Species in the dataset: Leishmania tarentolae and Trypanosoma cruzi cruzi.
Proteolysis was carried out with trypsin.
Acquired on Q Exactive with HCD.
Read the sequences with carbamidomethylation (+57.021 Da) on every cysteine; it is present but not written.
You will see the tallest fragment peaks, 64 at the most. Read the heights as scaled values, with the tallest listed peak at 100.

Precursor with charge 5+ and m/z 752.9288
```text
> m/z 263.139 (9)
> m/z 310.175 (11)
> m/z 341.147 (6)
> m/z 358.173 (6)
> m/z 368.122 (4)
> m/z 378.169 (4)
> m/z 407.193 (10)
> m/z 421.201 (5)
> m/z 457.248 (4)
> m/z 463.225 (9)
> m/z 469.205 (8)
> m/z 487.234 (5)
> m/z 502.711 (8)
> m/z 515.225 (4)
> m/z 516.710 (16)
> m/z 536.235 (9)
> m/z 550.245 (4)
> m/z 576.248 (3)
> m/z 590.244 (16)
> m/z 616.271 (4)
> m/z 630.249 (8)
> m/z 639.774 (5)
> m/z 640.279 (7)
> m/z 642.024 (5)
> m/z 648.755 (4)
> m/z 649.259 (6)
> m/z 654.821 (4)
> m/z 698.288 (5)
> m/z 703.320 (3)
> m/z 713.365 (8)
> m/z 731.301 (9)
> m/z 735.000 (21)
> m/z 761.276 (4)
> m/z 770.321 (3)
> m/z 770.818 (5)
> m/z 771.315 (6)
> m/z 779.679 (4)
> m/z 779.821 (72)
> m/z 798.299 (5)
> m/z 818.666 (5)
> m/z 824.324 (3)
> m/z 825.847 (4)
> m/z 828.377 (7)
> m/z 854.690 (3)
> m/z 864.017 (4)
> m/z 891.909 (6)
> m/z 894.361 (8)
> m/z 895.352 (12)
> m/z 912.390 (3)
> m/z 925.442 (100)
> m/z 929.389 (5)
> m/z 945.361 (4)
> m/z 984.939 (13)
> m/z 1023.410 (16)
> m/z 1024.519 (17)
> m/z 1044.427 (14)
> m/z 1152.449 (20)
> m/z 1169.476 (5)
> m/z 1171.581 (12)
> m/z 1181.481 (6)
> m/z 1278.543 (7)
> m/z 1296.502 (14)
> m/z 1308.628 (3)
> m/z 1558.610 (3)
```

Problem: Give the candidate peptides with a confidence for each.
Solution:
1. YVDHDTYEEKYDPHWECNAHFVPDQQFYK: secure, 99%

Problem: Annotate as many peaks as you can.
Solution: 263.139: b2, 310.175: y2, 341.147: int(PDQ), 368.122: int(DHD), 378.169: b3, 407.193: int(KYD), 421.201: int(PHW), 457.248: y3, 463.225: y7++, 469.205: int(PDQQ), 487.234: a4, 515.225: b4, 536.235: int(EKYD), 550.245: int(PHWE), 616.271: int(PDQQF), 630.249: b5, 654.821: y10++, 713.365: y5, 731.301: b6, 735.000: y17+++, 770.818: b12-H2O++, 771.315: b12-NH3++, 779.821: b12++, 828.377: y6, 864.017: b20+++, 891.909: y14++, 894.361: b7, 925.442: y7, 984.939: y15++, 1023.410: b8, 1024.519: y8, 1152.449: b9, 1171.581: y9, 1308.628: y10, 1558.610: b12

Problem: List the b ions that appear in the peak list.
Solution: b2, b3, b4, b5, b6, b7, b8, b9, b12 and b20.

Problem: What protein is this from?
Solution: Uncharacterized protein (LtaPh_3307201, A0A640KRR6, Leishmania tarentolae), residues 57 to 85.